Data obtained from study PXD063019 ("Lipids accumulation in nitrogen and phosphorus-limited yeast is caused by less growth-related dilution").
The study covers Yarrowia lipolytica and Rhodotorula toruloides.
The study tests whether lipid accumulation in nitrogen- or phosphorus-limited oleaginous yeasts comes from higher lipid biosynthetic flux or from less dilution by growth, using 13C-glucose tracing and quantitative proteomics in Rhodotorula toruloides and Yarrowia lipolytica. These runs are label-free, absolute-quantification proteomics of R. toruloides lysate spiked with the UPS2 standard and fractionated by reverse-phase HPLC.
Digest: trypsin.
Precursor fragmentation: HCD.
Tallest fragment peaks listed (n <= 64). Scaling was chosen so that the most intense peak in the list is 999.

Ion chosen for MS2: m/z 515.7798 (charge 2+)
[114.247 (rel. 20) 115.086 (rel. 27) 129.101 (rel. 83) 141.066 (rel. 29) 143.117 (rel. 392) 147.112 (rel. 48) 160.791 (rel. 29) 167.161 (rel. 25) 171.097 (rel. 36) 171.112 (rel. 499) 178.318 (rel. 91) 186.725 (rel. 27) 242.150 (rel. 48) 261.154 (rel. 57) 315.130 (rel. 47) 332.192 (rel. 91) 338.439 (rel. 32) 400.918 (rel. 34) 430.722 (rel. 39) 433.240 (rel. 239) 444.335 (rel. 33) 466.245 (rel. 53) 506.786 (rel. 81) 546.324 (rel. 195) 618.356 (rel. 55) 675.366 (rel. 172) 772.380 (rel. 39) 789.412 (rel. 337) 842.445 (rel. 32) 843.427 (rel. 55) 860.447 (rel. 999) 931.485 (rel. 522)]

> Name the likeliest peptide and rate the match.
VAANELTANK (secure)

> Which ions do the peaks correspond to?
y1-H2O	129.101
a2	143.117
y1	147.112
b2	171.112
b3	242.150
y2	261.154
int ANE	315.130
y3	332.192
y8(2+)	430.722
y4	433.240
y9(2+)	466.245
y5	546.324
y6	675.366
y7-NH3	772.380
y7	789.412
y8-H2O	842.445
y8-NH3	843.427
y8	860.447
y9	931.485

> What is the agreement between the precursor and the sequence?
Theoretical m/z = 515.7800, thus error = -0.4 ppm.

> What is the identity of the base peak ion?
m/z 860.447 is labelled y8, which refers to the last 8 residues (ANELTANK), charge 1+.

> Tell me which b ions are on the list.
b2 and b3.

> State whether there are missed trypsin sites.
It has none.